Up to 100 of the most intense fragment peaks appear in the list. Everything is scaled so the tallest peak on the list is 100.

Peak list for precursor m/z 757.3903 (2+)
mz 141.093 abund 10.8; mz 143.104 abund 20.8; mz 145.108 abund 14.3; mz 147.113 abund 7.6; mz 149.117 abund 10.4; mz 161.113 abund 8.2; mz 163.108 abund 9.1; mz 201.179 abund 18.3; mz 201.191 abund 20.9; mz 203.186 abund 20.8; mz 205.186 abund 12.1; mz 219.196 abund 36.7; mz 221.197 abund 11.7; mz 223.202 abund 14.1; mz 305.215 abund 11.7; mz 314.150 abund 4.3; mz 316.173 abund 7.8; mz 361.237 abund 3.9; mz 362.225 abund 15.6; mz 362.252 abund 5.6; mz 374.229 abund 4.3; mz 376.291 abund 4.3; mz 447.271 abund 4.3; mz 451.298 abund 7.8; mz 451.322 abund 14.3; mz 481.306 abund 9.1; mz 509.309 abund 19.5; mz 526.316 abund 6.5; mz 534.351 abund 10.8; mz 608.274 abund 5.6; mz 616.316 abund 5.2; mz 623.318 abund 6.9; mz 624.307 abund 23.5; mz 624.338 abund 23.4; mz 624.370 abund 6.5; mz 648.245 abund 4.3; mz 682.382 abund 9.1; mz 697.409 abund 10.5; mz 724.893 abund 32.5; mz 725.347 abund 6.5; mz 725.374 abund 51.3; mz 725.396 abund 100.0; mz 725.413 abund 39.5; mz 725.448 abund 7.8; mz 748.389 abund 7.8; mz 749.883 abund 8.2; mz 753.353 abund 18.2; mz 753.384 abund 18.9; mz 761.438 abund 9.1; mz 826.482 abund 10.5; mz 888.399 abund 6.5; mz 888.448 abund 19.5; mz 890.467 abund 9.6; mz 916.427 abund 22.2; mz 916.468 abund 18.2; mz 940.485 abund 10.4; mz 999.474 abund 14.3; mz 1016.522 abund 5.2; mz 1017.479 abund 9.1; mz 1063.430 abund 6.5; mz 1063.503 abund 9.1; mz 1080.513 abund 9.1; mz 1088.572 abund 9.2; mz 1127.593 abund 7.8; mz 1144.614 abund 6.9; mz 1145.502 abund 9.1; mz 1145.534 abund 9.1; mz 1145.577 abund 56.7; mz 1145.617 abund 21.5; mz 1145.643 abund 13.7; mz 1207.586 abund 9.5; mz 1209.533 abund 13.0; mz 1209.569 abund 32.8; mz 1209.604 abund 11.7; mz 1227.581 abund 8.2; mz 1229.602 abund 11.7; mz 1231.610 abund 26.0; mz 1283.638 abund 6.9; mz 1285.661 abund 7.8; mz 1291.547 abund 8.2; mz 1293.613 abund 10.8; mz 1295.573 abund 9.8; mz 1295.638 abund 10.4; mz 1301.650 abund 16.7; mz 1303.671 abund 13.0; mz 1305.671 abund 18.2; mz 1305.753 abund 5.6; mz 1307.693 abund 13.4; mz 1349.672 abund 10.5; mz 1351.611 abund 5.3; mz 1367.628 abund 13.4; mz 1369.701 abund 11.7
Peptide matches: {"(+304.21)-GFDEYM(+15.99)K(+304.21)": 0.90}
Modifications: an iTRAQ 8-plex tag on the N-terminus, oxidation on M6 and an iTRAQ 8-plex tag on K7 | Calculated monoisotopic mass: 1512.7744 Da | Error: -5.5 ppm | Matched intensity: 10% | Backbone bonds with an ion: 4 of 6 | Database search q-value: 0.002 | Measured neutral mass: 1512.766 Da
Ion assignments: whole tag (305.215); y1 (451.322); a2 (481.306); b2 (509.309); b3 (624.338); prec-H2O++ (748.389); b4 (753.384); y3 (761.438); y4 (890.467); y6-CH4SO (1088.572)

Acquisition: The sample derives from Felis catus. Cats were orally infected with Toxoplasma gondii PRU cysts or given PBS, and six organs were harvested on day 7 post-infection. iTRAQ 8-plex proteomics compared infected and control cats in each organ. Sample details: time: 7 days post-infection. Proteins were digested with trypsin. Measurements were performed with TripleTOF 5600 as the instrument.